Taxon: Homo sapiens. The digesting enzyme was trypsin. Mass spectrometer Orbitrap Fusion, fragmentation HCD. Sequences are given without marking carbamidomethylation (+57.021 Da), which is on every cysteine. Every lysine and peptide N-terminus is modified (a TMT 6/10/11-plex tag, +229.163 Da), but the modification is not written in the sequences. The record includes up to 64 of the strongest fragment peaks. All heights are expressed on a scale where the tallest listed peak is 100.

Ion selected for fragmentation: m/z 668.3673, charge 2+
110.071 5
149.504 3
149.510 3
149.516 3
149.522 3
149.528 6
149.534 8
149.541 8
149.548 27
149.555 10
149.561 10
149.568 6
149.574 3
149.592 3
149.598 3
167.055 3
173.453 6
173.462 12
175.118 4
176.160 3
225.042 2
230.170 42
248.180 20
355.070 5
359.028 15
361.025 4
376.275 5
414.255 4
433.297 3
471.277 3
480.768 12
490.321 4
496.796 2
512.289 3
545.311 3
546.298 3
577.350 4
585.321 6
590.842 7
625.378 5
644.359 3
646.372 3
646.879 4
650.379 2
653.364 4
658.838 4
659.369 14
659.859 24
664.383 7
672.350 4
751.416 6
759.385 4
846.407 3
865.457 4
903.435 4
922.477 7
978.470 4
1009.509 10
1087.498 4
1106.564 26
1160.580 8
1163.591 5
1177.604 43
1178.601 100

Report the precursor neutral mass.
1334.720 Da, which is the difference m/z − 1.00728 multiplied by 2.

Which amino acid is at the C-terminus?
Lysine (K).

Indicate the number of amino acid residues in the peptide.
It has 10 residues.

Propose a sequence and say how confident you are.
PSGNSSSGGK - 0.99

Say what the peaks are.
376.275 -> y1 +K; 433.297 -> y2 +G; 490.321 -> y3 +G; 577.350 -> y4 +S; 664.383 -> y5 +S; 751.416 -> y6 +S; 865.457 -> y7 +N; 922.477 -> y8 +G; 1009.509 -> y9 +S; 414.255 -> b2 +PS; 471.277 -> b3 +G; 585.321 -> b4 +N; 672.350 -> b5 +S; 759.385 -> b6 +S; 846.407 -> b7 +S; 903.435 -> b8 +G; 646.372 -> y5-H2O; 644.359 -> a5; 659.859 -> parent-NH3^2; 230.170 -> intact tag